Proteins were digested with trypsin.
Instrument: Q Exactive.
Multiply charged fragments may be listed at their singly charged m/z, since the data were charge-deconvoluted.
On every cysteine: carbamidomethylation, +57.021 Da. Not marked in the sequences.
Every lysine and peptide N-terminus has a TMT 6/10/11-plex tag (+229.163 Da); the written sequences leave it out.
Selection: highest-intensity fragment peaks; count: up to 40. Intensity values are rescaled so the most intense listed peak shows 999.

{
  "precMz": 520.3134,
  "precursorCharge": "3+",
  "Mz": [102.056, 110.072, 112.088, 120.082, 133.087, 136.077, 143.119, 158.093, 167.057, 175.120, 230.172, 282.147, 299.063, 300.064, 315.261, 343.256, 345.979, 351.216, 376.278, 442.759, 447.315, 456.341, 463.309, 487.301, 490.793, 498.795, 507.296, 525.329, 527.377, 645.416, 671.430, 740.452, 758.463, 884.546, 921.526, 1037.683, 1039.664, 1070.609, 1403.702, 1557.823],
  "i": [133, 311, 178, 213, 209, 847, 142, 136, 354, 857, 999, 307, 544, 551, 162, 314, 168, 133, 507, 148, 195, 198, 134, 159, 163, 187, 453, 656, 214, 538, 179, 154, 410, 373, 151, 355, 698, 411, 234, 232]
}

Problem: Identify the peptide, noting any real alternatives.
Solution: IIGTGSYLPPRR, firm

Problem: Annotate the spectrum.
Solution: {"230.172": "cleaved tag", "175.120": "y1", "136.077": "imm Y", "525.329": "y4", "758.463": "b6", "343.256": "b1", "456.341": "b2", "671.430": "b5", "112.088": "imm R-NH3", "315.261": "a1", "740.452": "b6-H2O", "921.526": "b7", "158.093": "y1-NH3", "351.216": "PPR internal"}

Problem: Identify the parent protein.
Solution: Beta-ketoacyl-[acyl-carrier-protein] synthase III (fabH, Q0K8L9), residues 7 to 18.

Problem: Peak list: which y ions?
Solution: y1 and y4.

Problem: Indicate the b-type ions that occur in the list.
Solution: b1, b2, b5, b6 and b7.